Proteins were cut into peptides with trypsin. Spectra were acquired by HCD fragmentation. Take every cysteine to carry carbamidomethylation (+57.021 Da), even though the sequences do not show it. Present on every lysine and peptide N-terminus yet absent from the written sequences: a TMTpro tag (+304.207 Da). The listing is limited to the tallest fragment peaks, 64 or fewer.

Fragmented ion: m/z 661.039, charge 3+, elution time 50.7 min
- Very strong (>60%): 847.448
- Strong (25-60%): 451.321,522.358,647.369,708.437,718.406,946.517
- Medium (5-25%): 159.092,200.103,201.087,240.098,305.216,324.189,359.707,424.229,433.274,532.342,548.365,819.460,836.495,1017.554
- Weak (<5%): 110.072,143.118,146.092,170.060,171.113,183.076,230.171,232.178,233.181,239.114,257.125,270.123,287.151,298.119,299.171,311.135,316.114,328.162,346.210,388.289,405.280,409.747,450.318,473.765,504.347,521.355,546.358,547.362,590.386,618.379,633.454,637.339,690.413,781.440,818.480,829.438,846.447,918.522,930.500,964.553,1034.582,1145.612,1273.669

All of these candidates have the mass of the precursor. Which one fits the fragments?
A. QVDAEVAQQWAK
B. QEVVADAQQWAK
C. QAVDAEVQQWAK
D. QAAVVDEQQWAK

Which one? A, QVDAEVAQQWAK. b and y ions that find a matching peak: 14 for A, 10 for B, 10 for C and 9 for D.

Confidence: 99%
What each peak is: y1 451.321, y2 522.358, y3 708.437, y4 836.495, y5 964.553, b1 433.274, b2 532.342, b3 647.369, b4 718.406, b5 847.448, b6 946.517, b7 1017.554, b8 1145.612, b9 1273.669, y3-NH3^2+ 346.210, y4-H2O 818.480, b5-H2O 829.438, a1 405.280, a2 504.347, a4 690.413, a6 918.522, int. VA-CO 143.118, int. VA 171.113, int. AE-H2O 183.076, int. AQ 200.103, int. AE 201.087, int. QQ 257.125, int. VAQ 299.171, int. DAE 316.114, int. AQQ 328.162, Imm-W 159.092, whole tag 305.216